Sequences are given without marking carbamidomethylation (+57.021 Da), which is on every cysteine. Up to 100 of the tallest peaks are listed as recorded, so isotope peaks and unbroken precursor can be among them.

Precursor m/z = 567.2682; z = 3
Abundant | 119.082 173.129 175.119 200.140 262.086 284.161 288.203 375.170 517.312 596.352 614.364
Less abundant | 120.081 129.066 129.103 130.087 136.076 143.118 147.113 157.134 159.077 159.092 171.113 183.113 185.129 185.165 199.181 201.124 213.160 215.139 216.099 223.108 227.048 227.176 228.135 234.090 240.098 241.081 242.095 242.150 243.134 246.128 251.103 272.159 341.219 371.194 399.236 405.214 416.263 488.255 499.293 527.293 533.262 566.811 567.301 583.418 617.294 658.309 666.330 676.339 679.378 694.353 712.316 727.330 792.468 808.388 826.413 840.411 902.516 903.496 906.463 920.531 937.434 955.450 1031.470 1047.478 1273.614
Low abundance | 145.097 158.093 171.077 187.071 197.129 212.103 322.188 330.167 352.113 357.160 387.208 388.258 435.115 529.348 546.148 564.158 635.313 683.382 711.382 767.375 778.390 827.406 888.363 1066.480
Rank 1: TCLLEQEN(-17.03)DPTQLR, leaning
Fragment matches:
175.12  y1
288.20  y2
416.26  y3
517.31  y4
614.36  y5
826.41  y7
955.45  y8
262.09  b2
375.17  b3
488.26  b4
617.29  b5
158.09  y1-17
399.24  y3-17
596.35  y5-18
711.38  y6-18
937.43  y8-18
1066.48  y9-17
357.16  b3-18
234.09  a2
199.18  LL-28 internal
215.14  LE-28 internal
227.18  LL internal
242.15  QL internal
243.13  LE internal
371.19  LEQ internal
387.21  CLL internal

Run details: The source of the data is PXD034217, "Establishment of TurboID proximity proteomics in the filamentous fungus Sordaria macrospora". Sample organism: Sordaria macrospora. Sample details: material: mycelium; medium: Sordaria Westergaard's medium with 50 nM biotin and 40 mg/L arginine; time: 4 days growth; treatment: biotin boost 10 µM, 30 min; extract: biotin affinity purification (Strep-Tactin). The digesting enzyme was trypsin. Acquisition was done on Q Exactive HF. These are deconvoluted peaks, so an ion of higher charge, the precursor included, can appear at its 1+ m/z.